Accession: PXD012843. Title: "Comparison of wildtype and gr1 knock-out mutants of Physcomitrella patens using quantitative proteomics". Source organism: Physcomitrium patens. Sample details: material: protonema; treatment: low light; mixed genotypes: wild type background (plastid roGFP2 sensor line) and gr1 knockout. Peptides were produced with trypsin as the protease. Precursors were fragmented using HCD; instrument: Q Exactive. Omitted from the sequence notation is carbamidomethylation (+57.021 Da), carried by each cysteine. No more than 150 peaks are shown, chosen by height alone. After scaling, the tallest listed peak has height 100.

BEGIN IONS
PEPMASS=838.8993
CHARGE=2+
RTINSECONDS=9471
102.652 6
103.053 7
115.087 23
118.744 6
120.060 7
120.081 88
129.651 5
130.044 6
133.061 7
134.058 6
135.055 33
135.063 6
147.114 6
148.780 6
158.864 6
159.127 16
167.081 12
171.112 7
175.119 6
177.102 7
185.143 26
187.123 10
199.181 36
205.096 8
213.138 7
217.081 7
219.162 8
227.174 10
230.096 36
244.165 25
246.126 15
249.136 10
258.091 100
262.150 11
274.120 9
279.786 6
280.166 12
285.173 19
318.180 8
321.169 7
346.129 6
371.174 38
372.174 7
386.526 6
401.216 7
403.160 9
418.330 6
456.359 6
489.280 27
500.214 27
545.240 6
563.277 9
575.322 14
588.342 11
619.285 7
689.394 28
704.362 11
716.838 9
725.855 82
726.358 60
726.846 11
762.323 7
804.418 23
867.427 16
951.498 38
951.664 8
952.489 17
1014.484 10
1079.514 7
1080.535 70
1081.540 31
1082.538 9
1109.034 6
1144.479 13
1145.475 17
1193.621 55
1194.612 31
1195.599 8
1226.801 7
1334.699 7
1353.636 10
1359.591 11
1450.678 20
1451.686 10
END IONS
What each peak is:
120.081	Imm-F
244.165	y2
867.427	y7
575.322	y5
1359.591	y11
704.362	y6
1014.484	y8
563.277	y9-H2O++
318.180	b3
171.112	b2
401.216	b4-H2O
147.114	y1
Peptide: IGFTDEFYEAM(+15.99)LPK
Reliability: near certain
Explained intensity: 14%; Bond coverage: 8 of 13; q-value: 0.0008; From protein: Glucose-6-phosphate isomerase (LOC112278436, A0A2K1IAL8); Protein's organism: Physcomitrium patens; Order not shown by the fragments: I1-G2, T4-E6, A10-L12